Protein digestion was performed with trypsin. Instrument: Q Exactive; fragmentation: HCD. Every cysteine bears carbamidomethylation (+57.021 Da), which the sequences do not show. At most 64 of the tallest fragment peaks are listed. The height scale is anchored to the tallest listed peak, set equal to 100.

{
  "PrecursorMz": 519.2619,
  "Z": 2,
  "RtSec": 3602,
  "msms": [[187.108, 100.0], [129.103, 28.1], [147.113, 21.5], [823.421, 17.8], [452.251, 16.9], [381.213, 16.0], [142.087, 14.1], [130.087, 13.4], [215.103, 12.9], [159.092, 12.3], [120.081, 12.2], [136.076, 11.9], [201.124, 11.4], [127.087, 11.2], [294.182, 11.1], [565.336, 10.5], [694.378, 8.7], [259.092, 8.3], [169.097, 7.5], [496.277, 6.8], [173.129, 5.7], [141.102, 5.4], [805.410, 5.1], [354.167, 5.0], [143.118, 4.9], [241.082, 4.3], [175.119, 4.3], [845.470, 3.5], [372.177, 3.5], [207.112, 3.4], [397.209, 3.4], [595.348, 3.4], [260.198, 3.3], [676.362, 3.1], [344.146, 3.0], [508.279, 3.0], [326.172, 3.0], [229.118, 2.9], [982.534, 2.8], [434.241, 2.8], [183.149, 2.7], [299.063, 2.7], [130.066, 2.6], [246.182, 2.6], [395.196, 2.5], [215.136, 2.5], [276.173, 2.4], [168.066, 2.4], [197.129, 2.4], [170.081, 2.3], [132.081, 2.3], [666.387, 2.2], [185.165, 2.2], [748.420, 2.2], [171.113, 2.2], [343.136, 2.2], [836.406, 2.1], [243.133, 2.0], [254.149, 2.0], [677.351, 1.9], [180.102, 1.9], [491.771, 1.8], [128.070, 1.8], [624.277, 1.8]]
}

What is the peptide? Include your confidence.
DVEEIASFK
Estimated confidence: 99%
Other candidates: -

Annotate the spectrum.
a(2) (187.11), y(1)-H2O (129.10), y(1) (147.11), y(7) (823.42), y(4) (452.25), y(3) (381.21), y(1)-NH3 (130.09), b(2) (215.10), imm F (120.08), internal VE-CO (201.12), y(2) (294.18), y(5) (565.34), y(6) (694.38), internal EE (259.09), y(7)-H2O (805.41), internal EEI-H2O (354.17), internal EE-H2O (241.08), internal EEI (372.18), y(6)-H2O (676.36), b(3) (344.15), internal VE (229.12), y(4)-H2O (434.24), y(2)-H2O (276.17), internal EI (243.13), y(6)-NH3 (677.35)

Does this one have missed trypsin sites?
None were missed.